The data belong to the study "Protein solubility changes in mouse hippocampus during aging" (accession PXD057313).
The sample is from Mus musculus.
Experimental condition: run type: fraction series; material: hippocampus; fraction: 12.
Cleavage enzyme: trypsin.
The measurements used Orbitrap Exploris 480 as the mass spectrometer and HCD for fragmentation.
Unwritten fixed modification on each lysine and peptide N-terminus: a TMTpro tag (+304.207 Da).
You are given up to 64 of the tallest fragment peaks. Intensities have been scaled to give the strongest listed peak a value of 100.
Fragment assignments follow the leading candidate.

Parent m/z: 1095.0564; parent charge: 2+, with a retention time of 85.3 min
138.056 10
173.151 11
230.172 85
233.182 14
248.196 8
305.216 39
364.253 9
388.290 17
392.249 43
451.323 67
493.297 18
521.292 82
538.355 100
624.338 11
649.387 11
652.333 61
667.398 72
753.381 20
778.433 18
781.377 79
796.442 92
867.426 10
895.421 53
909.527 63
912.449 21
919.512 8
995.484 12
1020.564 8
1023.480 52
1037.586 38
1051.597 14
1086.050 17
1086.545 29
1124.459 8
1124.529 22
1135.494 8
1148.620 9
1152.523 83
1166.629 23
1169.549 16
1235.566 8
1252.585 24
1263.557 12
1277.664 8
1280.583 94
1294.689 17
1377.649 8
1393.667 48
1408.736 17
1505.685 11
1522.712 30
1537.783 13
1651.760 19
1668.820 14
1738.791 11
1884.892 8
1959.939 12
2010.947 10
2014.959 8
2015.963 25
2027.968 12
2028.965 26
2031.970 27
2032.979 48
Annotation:
451.323 → y1 +K
538.355 → y2 +S
667.398 → y3 +E
796.442 → y4 +E
909.527 → y5 +I
1037.586 → y6 +Q
1166.629 → y7 +E
1294.689 → y8 +Q
1408.736 → y9 +N
1537.783 → y10 +E
1668.820 → y11 +M
392.249 → b1 +S
521.292 → b2 +E
652.333 → b3 +M
781.377 → b4 +E
895.421 → b5 +N
1023.480 → b6 +Q
1152.523 → b7 +E
1280.583 → b8 +Q
1393.667 → b9 +I
1522.712 → b10 +E
1651.760 → b11 +E
1738.791 → b12 +S
649.387 → y3-H2O
778.433 → y4-H2O
1020.564 → y6-NH3
1148.620 → y7-H2O
1277.664 → y8-NH3
1135.494 → b7-NH3
1263.557 → b8-NH3
1505.685 → b10-NH3
364.253 → a1
493.297 → a2
624.338 → a3
753.381 → a4
867.426 → a5
995.484 → a6
1124.529 → a7
1252.585 → a8
1086.050 → prec-H2O^2
1086.545 → prec-NH3^2
305.216 → intact tag
Assignment: SEMENQEQIEESK, 0.99
Modifications: only the fixed ones
Formula: C78[13C]14H151N19[15N]4O35S
Calculated mass: 2188.0815 Da
Precursor mass error: +7.7 ppm
Cleavages seen: 12 of 12
Source protein: Protein disulfide-isomerase TMX3 (Tmx3, Q8BXZ1)
Protein positions: 418-430
Taxon: Mus musculus
Neutral mass: 2188.098 Da
Residues the ladder does not order: none